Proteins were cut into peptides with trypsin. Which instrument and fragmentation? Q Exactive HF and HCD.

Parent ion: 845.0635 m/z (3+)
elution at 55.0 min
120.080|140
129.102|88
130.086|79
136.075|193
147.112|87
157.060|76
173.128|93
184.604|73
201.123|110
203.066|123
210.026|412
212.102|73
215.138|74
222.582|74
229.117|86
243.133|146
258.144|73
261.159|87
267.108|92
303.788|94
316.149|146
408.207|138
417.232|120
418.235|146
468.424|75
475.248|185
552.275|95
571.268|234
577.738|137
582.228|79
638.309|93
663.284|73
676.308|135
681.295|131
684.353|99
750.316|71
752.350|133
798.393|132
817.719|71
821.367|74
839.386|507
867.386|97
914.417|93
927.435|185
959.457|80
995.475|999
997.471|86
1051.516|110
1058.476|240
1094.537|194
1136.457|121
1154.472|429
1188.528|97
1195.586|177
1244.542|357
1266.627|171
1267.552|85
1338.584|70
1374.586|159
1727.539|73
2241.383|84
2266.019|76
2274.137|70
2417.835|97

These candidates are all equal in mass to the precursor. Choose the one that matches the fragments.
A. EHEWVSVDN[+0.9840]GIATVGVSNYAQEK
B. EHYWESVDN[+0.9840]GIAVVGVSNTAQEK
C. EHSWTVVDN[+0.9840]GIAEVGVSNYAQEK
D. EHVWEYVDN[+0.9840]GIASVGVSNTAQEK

Answer: A, EHEWVSVDN[+0.9840]GIATVGVSNYAQEK. Count of matched b and y ions: 16 for A, 4 for B, 9 for C and 5 for D.

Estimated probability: 95%
Assignments: y1-H2O (129.102), y1-NH3 (130.086), imm Y (136.075), y1 (147.112), internal TV-CO (173.128), internal TV (201.123), y2-H2O (258.144), b2 (267.108), y4 (475.248), b10(2+) (577.738), b4 (582.228), y5 (638.309), b5-H2O (663.284), b5 (681.295), b6-H2O (750.316), y6 (752.350), y7-H2O (821.367), y7 (839.386), y9 (995.475), y10 (1094.537), b10-H2O (1136.457), b10 (1154.472), y11 (1195.586), y12 (1266.627), b11 (1267.552), b12 (1338.584)